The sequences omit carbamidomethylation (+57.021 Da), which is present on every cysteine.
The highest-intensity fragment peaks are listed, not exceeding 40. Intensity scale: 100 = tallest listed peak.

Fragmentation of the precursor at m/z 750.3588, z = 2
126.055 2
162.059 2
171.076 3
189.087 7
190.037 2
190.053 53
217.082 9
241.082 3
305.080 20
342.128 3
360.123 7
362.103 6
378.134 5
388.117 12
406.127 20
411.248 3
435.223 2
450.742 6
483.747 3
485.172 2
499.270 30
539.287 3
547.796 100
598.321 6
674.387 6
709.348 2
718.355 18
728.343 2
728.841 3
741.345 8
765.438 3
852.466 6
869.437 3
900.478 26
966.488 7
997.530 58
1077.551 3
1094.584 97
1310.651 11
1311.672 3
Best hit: (ac)-M(ox)DTPPPEERLEK (firm)
Calculated monoisotopic mass: 1498.6974 Da | Mass error: +3.8 ppm | Matched intensity: 90% | Cleavages seen: 6 of 11 | Species: Homo sapiens | Observed mass: 1498.703 Da | Residues the ladder does not order: P6-E7, E8-K12
Marked peaks:
- y5, 674.387
- y7 +PE, 900.478
- y7 2+, 450.742
- y8 +P, 997.530
- y8 2+, 499.270
- y9 +P, 1094.584
- y9 2+, 547.796
- y10 2+ +T, 598.321
- y11 +D, 1310.651
- b1 +(ac)-M(ox), 190.053
- b2 +D, 305.080
- b3 +T, 406.127
- y9-NH3, 1077.551
- y9-NH3 2+, 539.287
- b2-CH4SO, 241.082
- b3-CH4SO, 342.128
- b3-H2O, 388.117
- b4-H2O, 485.172
- a1, 162.059
- a3, 378.134
- parent-CH4SO 2+, 718.355
- parent-H2O 2+, 741.345
- DT-CO internal, 189.087
- DT internal, 217.082

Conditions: Species of origin: Homo sapiens. Digestion was done with trypsin. The data were collected using HCD fragmentation.